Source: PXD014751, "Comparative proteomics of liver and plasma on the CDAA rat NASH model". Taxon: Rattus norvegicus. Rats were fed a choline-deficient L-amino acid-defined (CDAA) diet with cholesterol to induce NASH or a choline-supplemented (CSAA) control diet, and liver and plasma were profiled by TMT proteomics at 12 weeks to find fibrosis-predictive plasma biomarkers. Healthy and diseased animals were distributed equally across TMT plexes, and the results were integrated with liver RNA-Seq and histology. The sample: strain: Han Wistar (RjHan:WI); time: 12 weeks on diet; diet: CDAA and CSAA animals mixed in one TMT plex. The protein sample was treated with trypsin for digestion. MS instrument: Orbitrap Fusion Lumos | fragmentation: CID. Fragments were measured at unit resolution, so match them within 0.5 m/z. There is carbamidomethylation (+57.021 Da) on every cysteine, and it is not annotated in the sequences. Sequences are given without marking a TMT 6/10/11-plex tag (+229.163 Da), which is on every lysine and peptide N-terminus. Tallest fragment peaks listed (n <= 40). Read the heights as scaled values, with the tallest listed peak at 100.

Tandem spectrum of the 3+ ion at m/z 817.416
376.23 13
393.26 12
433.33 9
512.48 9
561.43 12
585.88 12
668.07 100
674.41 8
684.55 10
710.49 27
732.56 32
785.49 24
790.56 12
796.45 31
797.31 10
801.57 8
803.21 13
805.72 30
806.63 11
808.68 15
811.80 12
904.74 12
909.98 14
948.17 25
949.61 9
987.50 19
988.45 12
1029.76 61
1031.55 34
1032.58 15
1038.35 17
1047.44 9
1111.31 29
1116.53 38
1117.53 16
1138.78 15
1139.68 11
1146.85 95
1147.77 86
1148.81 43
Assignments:
- y_1 +K, 376.23
- y_2 +G, 433.33
- y_3 +Q, 561.43
- y_4 +L, 674.41
- y_5 +M, 805.72
- y_7 +PE, 1031.55
- y_9++ +FR, 668.07
- y_10++ +E, 732.56
- y_13++ +TNE, 904.74
- y_14++ +S, 948.17
- y_15++ +Y, 1029.76
- b_1 +Y, 393.26
- b_6, 987.50
- b_7 +E, 1116.53
- b_9++ +FR, 710.49
- b_15++, 1038.35
- precursor-H2O+++, 811.80
- y_5 M+1, 806.63
- b_6 M+1, 988.45
- y_7 M+1, 1032.58
- b_7 M+1, 1117.53
Suggested sequence: YYSTNEEFRPEMLQGK
Confidence: very strong, 99%
Alternatives: n/a
Formula: C104[13C]8H170N24[15N]2O33S | Calculated monoisotopic mass: 2449.2353 Da | Matched intensity: 53% | Cleavages seen: 11 of 15 | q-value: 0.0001 | Source protein: 11-beta-hydroxysteroid dehydrogenase 1 (Hsd11b1, P16232) | Organism: Rattus norvegicus | Measured neutral mass: 2449.226 Da